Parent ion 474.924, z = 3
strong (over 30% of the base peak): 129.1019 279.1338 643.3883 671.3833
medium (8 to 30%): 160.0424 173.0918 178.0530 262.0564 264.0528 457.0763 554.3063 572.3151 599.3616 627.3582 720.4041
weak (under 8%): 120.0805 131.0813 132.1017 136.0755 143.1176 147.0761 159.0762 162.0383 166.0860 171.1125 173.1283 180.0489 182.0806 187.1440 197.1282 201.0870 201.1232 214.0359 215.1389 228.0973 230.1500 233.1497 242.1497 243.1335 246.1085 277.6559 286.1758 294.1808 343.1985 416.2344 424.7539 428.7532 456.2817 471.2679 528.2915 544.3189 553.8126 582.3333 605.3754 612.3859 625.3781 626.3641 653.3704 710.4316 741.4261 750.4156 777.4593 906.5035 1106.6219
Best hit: ASSASLEGKGQLKF
Posterior probability: 90%
Mods: none
Molecular formula: C62H103N17O21
Theoretical neutral mass: 1421.7514 Da
Matched intensity: 8%
Cleavages seen: 7 of 13
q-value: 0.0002
Protein match: EARP and GARP complex-interacting protein 1 (EIPR1, Q53HC9)
Residues: 174-187
Precursor neutral mass: 1421.750 Da
Peak labels: [(159.0762, "b(2)"), (131.0813, "a(2)"), (120.0805, "imm(F)"), (906.5035, "y(8)"), (777.4593, "y(7)"), (228.0973, "b(3)-H2O"), (294.1808, "y(2)"), (166.0860, "y(1)"), (246.1085, "b(3)"), (553.8126, "y(10)++"), (1106.6219, "y(10)")]

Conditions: The material is from Homo sapiens. Proteolysis was carried out with chymotrypsin. Tandem mass spectra were obtained on Orbitrap Eclipse by means of HCD fragmentation.